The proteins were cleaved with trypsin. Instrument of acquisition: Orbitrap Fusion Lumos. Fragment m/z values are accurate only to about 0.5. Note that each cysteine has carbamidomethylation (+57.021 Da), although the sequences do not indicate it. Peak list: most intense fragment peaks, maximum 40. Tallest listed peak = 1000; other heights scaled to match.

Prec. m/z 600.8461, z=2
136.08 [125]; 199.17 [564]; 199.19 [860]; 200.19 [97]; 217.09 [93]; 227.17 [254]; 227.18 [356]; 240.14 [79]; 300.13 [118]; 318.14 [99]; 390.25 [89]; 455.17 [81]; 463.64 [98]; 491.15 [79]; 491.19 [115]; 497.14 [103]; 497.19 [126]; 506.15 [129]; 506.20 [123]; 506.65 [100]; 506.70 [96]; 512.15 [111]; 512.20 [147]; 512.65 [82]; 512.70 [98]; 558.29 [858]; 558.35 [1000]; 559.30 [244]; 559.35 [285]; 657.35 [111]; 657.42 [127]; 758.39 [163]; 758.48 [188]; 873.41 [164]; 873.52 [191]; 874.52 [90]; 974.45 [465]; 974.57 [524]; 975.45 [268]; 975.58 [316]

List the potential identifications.
LLTDTVPAATAK
Confidence: 0.99

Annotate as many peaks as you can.
199.19 = a2, 227.18 = b2, 300.13 = a3, 390.25 = y4, 558.35 = y6, 559.30 = y6 13C, 657.42 = y7, 758.48 = y8, 873.52 = y9, 874.52 = y9 13C, 974.57 = y10, 975.45 = y10 13C

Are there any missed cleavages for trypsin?
No, none.